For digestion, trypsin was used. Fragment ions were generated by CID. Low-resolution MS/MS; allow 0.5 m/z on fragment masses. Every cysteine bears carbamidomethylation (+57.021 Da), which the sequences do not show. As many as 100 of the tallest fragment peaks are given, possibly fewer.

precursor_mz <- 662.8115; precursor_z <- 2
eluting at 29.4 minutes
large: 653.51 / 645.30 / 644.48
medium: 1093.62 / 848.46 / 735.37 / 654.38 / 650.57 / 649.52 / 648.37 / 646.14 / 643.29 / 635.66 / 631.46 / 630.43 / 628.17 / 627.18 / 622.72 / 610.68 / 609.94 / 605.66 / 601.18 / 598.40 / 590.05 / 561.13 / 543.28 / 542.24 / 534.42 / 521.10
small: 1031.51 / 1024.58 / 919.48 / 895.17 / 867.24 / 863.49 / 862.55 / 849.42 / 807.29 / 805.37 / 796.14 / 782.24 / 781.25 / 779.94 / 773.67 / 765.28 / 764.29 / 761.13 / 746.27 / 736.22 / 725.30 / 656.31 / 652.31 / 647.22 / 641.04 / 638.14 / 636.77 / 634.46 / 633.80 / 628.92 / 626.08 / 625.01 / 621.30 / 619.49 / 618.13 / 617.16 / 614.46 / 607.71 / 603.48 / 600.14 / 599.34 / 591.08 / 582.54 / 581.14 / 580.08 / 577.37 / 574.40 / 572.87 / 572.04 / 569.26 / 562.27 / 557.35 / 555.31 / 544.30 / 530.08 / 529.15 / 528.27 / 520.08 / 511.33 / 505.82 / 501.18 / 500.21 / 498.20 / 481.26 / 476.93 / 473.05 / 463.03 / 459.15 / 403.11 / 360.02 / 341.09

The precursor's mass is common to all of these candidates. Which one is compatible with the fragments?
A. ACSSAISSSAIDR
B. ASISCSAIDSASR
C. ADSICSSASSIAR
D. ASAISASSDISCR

A, namely ACSSAISSSAIDR.

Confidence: 0.99
Annotated peaks: 403.11: y3; 459.15: b5-H2O; 561.13: y5; 648.37: y6; 653.51: parent-H2O^2; 735.37: y7; 736.22: y7 isotope; 746.27: b8-H2O; 764.29: b8; 848.46: y8; 849.42: y8 isotope; 919.48: y9; 1093.62: y11